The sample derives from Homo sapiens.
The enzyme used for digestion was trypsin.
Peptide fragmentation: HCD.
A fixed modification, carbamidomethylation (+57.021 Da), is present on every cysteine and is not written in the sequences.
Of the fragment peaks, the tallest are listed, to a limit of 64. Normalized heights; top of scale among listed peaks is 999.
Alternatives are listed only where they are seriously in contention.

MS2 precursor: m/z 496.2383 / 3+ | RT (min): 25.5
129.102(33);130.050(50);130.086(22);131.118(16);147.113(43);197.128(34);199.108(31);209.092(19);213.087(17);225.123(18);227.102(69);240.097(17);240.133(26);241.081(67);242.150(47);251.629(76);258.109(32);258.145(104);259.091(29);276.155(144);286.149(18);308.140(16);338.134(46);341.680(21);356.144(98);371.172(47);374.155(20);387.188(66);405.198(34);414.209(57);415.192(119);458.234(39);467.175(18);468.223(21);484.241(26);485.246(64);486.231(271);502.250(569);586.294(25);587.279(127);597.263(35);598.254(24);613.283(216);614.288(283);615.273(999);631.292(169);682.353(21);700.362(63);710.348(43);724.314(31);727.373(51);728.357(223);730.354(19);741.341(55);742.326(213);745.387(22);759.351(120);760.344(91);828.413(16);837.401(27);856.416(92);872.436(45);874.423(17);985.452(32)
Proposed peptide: RQ[Deamidated]EAELQEPEEK
Estimated probability: 0.99
Could also be: none in contention
Modified residues: deamidation on Q2
Monoisotopic mass: 1485.6947 Da
Intensity explained: 82%
Species: Homo sapiens
Measured neutral mass: 1485.693 Da
Residues the ladder does not order: R1-Q2
Marked peaks:
129.102(33) y(1)-H2O;130.050(50) ?;130.086(22) y(1)-NH3;131.118(16) ?;147.113(43) y(1);197.128(34) ?;199.108(31) internal EP-CO;209.092(19) internal EP-H2O;213.087(17) ?;225.123(18) ?;227.102(69) internal EP;240.097(17) internal QE-H2O;240.133(26) ?;241.081(67) internal Q[Deamidated]E-H2O;242.150(47) internal LQ;251.629(76) y(4)^2;258.109(32) internal QE;258.145(104) y(2)-H2O;259.091(29) internal Q[Deamidated]E;276.155(144) y(2);286.149(18) b(2);308.140(16) b(5)^2;338.134(46) internal EPE-H2O;341.680(21) ?;356.144(98) internal EPE;371.172(47) y(6)-H2O^2;374.155(20) ?;387.188(66) y(3)-H2O;405.198(34) y(3);414.209(57) ?;415.192(119) b(3);458.234(39) a(4);467.175(18) ?;468.223(21) b(4)-H2O;484.241(26) y(4)-H2O;485.246(64) ?;486.231(271) b(4);502.250(569) y(4);586.294(25) ?;587.279(127) a(5);597.263(35) b(5)-H2O;598.254(24) ?;613.283(216) y(5)-H2O;614.288(283) ?;615.273(999) b(5);631.292(169) y(5);682.353(21) ?;700.362(63) a(6);710.348(43) b(6)-H2O;724.314(31) ?;727.373(51) ?;728.357(223) b(6);730.354(19) ?;741.341(55) y(6)-H2O;742.326(213) y(6)-NH3;745.387(22) ?;759.351(120) y(6);760.344(91) ?;828.413(16) ?;837.401(27) ?;856.416(92) b(7);872.436(45) y(7);874.423(17) ?;985.452(32) b(8)